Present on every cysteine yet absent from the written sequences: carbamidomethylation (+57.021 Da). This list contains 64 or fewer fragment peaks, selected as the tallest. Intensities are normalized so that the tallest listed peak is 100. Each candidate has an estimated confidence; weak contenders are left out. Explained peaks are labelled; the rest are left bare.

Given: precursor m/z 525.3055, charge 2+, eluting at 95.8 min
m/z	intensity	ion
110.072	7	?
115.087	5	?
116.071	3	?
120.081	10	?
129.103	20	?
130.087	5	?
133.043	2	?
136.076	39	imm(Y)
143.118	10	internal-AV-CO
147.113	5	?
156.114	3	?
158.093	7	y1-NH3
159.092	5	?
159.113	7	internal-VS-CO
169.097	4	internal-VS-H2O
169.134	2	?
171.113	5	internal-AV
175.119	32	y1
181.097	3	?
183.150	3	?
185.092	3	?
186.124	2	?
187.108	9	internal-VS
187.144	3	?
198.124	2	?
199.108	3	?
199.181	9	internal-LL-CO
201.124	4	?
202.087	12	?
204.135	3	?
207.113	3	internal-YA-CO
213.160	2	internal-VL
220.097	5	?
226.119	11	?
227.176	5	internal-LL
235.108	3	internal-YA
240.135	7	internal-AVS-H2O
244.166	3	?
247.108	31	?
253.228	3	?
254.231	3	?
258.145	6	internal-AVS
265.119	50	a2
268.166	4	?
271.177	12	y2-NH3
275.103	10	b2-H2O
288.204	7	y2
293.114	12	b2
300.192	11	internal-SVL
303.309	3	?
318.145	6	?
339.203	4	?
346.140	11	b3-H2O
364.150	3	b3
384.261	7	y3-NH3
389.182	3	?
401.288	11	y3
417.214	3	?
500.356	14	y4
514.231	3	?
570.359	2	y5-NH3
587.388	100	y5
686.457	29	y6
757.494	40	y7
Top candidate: EYAVSVLLR [almost certain]
Mods: none | Formula: C48H80N12O14 | Calculated mass: 1048.5917 Da | Precursor error: +4.5 ppm | Intensity explained: 71% | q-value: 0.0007 | Protein match: Albumin (ALB, P02769) | Residues: 363-371 | Peptide ends: one end was not made by the enzyme

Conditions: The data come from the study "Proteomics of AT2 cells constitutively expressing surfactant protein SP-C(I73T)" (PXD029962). Species sampled: Mus musculus. Digestion of the proteins employed trypsin. Mass spectrometer Q Exactive HF, fragmentation HCD.